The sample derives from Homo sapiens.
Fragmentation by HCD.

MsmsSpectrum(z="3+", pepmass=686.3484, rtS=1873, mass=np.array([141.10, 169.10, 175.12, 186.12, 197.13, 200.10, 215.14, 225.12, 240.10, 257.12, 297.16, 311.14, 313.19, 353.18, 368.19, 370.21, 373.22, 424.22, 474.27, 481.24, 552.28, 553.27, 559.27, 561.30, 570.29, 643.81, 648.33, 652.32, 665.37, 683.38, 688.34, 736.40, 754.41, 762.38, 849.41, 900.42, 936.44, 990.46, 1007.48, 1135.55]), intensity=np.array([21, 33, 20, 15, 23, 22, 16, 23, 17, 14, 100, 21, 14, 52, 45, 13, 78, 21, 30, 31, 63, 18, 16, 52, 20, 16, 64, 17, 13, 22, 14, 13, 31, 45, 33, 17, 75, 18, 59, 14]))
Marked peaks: 175.12 [y1], 373.22 [y3], 474.27 [y4], 561.30 [y5], 648.33 [y6], 762.38 [y7], 849.41 [y8], 936.44 [y9], 1007.48 [y10], 1135.55 [y11], 652.32 [y13 2+], 570.29 [b5], 683.38 [b6], 754.41 [b7], 990.46 [y10-NH3], 559.27 [y11-H2O 2+], 643.81 [y13-NH3 2+], 225.12 [b2-H2O], 353.18 [b3-H2O], 481.24 [b4-H2O], 552.28 [b5-H2O], 665.37 [b6-H2O], 736.40 [b7-H2O], 215.14 [a2], 141.10 [internal AP-CO], 169.10 [internal AP], 200.10 [internal QA], 257.12 [internal QQ], 297.16 [internal PAQ], 313.19 [internal QAL], 368.19 [internal APAQ], 370.21 [internal LQQ]
Candidate: Q[Deamidated]LQQALAPAQASSNSSTPTR (confidence 0.60); QLQQ[Deamidated]ALAPAQASSNSSTPTR (confidence 0.35)
The doubt is over which residue is modified.
Source protein: Golgin subfamily A member 4 (GOLGA4, Q13439); Residues: 15-34; Species: Homo sapiens